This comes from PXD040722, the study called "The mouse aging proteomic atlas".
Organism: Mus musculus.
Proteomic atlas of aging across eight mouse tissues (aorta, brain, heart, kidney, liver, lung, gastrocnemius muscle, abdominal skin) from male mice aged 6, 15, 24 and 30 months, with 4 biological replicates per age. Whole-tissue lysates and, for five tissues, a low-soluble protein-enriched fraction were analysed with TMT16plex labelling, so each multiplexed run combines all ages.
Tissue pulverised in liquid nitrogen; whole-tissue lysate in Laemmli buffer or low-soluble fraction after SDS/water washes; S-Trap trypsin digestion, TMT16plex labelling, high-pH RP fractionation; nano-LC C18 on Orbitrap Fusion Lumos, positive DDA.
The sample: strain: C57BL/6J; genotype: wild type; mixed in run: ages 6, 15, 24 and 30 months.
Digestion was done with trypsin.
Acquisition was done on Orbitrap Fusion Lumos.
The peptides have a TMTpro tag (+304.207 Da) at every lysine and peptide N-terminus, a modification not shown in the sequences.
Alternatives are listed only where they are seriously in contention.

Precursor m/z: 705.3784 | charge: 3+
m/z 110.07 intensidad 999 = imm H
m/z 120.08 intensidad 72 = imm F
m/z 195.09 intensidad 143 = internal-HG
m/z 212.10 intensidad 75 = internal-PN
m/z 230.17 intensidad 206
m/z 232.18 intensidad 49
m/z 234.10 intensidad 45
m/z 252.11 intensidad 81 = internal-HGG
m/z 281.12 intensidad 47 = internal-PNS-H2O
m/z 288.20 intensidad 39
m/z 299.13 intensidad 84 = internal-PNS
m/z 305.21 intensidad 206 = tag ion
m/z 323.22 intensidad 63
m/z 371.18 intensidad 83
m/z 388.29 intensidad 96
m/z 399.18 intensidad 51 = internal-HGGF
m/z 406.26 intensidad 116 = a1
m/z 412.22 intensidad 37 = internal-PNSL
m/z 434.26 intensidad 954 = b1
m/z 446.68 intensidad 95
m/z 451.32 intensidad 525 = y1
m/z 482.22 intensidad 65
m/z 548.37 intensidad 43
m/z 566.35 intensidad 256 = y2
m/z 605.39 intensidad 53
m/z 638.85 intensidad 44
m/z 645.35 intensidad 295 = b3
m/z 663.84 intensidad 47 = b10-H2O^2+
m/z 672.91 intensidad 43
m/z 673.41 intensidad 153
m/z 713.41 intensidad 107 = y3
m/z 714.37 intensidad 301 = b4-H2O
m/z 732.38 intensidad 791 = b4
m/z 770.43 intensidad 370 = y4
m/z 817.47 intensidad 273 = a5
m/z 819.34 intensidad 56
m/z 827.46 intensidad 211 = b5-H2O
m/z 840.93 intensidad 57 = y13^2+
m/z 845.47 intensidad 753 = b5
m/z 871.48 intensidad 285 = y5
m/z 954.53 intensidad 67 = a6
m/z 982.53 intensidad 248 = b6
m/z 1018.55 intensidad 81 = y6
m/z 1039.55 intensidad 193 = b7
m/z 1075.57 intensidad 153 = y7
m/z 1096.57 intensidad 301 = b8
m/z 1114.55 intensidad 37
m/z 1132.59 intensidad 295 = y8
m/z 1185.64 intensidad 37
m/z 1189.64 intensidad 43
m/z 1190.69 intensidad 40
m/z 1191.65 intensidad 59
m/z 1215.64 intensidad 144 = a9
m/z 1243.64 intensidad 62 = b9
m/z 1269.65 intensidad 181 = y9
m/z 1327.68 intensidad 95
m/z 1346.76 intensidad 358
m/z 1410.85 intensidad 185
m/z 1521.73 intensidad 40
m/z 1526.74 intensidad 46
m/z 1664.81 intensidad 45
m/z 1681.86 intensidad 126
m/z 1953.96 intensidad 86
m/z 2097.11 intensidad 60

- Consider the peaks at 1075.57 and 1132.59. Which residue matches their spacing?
  They sit 57.02 apart, and that matches glycine (G) (residue mass 57.02).

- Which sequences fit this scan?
    EPNSLHGGFTGFDK [high, 99%]